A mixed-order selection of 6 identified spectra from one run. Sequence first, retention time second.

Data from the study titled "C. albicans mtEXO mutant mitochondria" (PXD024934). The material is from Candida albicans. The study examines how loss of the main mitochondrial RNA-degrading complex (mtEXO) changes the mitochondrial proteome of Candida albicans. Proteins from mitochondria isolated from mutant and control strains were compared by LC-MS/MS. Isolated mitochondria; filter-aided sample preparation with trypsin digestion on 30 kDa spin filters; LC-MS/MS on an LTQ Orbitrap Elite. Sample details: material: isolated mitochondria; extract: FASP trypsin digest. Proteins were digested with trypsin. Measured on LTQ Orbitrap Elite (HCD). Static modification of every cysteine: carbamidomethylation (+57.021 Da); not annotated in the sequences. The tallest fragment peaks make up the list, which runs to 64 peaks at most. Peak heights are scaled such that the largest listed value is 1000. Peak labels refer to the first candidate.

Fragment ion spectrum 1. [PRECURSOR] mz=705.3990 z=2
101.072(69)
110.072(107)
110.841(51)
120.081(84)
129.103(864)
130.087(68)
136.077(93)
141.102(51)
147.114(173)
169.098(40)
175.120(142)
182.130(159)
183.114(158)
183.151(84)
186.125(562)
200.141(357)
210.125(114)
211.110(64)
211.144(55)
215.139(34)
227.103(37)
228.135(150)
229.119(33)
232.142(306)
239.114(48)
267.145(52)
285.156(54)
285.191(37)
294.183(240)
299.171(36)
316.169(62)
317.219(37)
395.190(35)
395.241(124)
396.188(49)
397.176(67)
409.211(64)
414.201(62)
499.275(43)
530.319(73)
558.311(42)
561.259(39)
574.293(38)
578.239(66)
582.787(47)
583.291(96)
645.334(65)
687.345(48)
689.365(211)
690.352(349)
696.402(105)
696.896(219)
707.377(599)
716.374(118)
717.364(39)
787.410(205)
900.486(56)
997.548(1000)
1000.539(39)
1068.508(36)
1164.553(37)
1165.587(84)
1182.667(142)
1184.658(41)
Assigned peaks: y1+ +R = 175.12, y2+ +G = 232.14, y5+ +IND = 574.29, y6+ +A = 645.33, y7+ +A = 716.37, y8+ +A = 787.41, y9+ +I = 900.49, y10+ +P = 997.55, y10++ = 499.28, y12+ +GK = 1182.67, b2+ +QV = 228.14, b3+ +G = 285.16, b2-H2O+ = 210.13, b2-NH3+ = 211.11, b3-H2O+ = 267.15, b4-H2O+ = 395.24, a1+ = 101.07, a2+ = 200.14, prec-H2O++ = 696.40, prec-NH3++ = 696.90, internal VGK = 285.19, internal AIN = 299.17, internal AIND = 414.20
Peptide call: QVGKPIAAAINDGR [0.99]
RT: 42.5 min

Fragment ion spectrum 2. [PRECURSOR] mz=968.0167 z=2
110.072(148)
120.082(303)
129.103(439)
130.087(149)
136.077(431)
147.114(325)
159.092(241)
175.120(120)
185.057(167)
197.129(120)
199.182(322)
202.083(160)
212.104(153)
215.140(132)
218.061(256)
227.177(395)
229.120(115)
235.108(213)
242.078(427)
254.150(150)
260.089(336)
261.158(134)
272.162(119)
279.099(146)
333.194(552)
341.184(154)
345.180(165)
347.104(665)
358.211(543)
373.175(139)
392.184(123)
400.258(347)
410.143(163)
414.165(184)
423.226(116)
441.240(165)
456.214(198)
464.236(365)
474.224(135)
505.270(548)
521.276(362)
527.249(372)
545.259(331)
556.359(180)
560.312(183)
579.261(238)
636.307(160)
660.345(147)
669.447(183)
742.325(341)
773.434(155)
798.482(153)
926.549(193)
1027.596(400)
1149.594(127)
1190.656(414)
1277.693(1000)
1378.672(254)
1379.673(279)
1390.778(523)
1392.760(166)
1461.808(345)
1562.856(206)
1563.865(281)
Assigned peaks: y1+ +K = 147.11, y4+ +PGV = 400.26, y5+ +R = 556.36, y6+ +L = 669.45, y7+ +E = 798.48, y8+ +Q = 926.55, y9+ +T = 1027.60, y10+ +Y = 1190.66, y11+ +S = 1277.69, y12+ +L = 1390.78, y13+ +A = 1461.81, y14+ +T = 1562.86, b3+ +DSG = 260.09, b4+ +L = 373.18, b5+ +T = 474.22, b6+ +A = 545.26, b13+ = 1379.67, y1-H2O+ = 129.10, y1-NH3+ = 130.09, b2-H2O+ = 185.06, b3-H2O+ = 242.08, b5-H2O+ = 456.21, b6-H2O+ = 527.25, a4+ = 345.18, internal LT-H2O = 197.13, internal LT = 215.14, internal PGV = 254.15, internal GLT = 272.16, immonium Y = 136.08, y14+ isotope = 1563.87
Peptide call: DSGLTALSYTQELRPGVK [0.99]
RT: 96.7 min

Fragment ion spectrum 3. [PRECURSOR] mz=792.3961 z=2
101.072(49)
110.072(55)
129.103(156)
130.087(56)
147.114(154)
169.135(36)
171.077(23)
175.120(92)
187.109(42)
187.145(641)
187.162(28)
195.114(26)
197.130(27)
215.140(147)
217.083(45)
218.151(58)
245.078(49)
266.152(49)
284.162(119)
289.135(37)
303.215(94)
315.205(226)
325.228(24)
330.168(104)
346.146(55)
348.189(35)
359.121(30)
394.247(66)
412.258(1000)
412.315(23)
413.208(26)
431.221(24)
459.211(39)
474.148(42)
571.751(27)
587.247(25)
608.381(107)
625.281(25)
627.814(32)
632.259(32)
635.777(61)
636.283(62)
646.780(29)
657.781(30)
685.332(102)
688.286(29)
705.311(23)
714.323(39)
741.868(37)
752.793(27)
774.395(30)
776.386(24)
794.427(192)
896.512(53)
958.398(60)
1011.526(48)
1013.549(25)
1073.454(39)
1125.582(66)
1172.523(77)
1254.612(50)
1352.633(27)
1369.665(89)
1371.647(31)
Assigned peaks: y1+ +K = 147.11, y2+ +A = 218.15, y3+ +P = 315.21, y4+ +P = 412.26, y6+ +PV = 608.38, y8+ +CK = 896.51, y9+ +D = 1011.53, y10+ +N = 1125.58, y11+ +E = 1254.61, y11++ = 627.81, y12+ +D = 1369.67, y12++ = 685.33, y13++ +L = 741.87, b2+ +TL = 215.14, b3+ +D = 330.17, b4+ +E = 459.21, b6+ +ND = 688.29, b9+ +CKP = 1073.45, b10+ +V = 1172.52, y1-H2O+ = 129.10, y1-NH3+ = 130.09, y4-H2O+ = 394.25, y12-NH3+ = 1352.63, b2-H2O+ = 197.13, b8-H2O+ = 958.40, a2+ = 187.15, internal PP = 195.11, internal DE-CO = 217.08, internal DE = 245.08, internal PPA = 266.15, internal CK = 289.14, internal KPV = 325.23, internal DEN = 359.12, internal DEND = 474.15
Peptide call: TLDENDCKPVPPAK [0.99]
RT: 34.3 min

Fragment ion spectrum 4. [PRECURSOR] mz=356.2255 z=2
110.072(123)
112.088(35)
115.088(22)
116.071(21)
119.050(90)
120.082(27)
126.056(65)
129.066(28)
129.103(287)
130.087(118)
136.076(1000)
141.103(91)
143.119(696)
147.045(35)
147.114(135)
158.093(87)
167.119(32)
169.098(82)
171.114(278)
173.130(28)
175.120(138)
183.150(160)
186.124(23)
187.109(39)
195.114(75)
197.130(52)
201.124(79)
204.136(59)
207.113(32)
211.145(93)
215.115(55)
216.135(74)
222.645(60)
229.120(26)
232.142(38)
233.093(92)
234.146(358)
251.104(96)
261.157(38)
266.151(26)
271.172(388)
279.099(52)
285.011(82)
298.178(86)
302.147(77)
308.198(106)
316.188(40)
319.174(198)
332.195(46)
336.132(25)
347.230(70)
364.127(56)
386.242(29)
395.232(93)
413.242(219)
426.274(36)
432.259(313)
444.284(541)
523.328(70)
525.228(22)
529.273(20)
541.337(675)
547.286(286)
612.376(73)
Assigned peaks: y1+ +K = 147.11, y2+ +S = 234.15, y3+ +I = 347.23, y4+ +P = 444.28, y4++ = 222.65, y5+ +P = 541.34, y5++ = 271.17, y6+ +A = 612.38, b2+ +VA = 171.11, y1-H2O+ = 129.10, y1-NH3+ = 130.09, y2-H2O+ = 216.14, y4-H2O+ = 426.27, y5-H2O+ = 523.33, y6-NH3++ = 298.18, a2+ = 143.12, internal AP-CO = 141.10, internal PP-CO = 167.12, internal AP = 169.10, internal IS-CO = 173.13, internal PI-CO = 183.15, internal PP = 195.11, internal IS = 201.12, internal PI = 211.15, internal APP = 266.15, internal PPI = 308.20, internal PPIS = 395.23
Peptide call: VAPPISK [0.99]
RT: 29.1 min

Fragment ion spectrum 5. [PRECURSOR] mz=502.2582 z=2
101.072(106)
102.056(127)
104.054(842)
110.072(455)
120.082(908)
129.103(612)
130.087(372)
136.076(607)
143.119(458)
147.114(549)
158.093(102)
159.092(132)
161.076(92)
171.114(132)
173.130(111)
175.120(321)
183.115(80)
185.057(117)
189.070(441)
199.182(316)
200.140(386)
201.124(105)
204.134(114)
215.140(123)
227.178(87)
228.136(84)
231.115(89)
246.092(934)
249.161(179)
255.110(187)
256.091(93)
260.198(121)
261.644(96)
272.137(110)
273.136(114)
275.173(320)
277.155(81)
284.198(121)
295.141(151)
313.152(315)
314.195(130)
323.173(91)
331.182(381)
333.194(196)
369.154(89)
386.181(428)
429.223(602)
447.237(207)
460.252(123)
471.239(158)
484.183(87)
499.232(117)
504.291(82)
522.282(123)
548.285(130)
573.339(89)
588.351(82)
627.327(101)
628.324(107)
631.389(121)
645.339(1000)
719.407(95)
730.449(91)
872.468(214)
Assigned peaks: y1+ +K = 147.11, y2+ +W = 333.19, y3+ +N = 447.24, y4+ +T = 548.29, y5+ +P = 645.34, y5++ = 323.17, y8+ +GGI = 872.47, b2+ +MG = 189.07, b3+ +G = 246.09, y1-H2O+ = 129.10, y1-NH3+ = 130.09, y3-H2O+ = 429.22, y5-H2O+ = 627.33, a2+ = 161.08, internal GGI = 228.14, internal PTN-H2O = 295.14, internal PTN = 313.15, internal PTNW = 499.23, immonium M = 104.05, immonium W = 159.09
Peptide call: MGGIPTNWK [0.99]
RT: 69.4 min

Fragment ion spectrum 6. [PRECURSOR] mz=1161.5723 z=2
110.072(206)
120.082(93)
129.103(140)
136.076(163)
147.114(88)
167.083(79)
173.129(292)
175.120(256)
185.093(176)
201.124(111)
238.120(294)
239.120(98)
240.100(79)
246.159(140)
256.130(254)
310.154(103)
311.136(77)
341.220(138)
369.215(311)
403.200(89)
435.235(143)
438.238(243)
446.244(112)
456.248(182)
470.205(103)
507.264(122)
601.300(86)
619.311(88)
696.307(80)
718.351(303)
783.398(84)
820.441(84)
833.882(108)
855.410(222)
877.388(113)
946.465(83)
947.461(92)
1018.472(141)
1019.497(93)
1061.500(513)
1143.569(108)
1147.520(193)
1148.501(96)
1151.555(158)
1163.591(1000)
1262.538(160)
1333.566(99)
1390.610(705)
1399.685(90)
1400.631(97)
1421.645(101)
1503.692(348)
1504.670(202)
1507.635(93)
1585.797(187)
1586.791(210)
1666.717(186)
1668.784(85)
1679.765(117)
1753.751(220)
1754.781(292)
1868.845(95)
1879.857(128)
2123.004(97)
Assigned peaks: y1+ +R = 175.12, y2+ +A = 246.16, y4+ +AE = 446.24, y7+ +GSQ = 718.35, y8+ +H = 855.41, y9+ +Y = 1018.47, y10+ +E = 1147.52, y11+ +D = 1262.54, y12+ +A = 1333.57, y13+ +G = 1390.61, y14+ +I = 1503.69, y15++ +Y = 833.88, y16++ +S = 877.39, y20++ = 1061.50, b2+ +SI = 201.12, b5+ +PSA = 456.25, b5-H2O+ = 438.24, a2+ = 173.13, internal PS-H2O = 167.08, internal PS = 185.09, internal PSA-H2O = 238.12, internal PSA = 256.13, internal IPSA = 369.22, internal PSALSY = 619.31, immonium H = 110.07, immonium Y = 136.08
Peptide call: SIPSALSYIGADEYHGSQAEAR [0.90]
RT: 92.5 min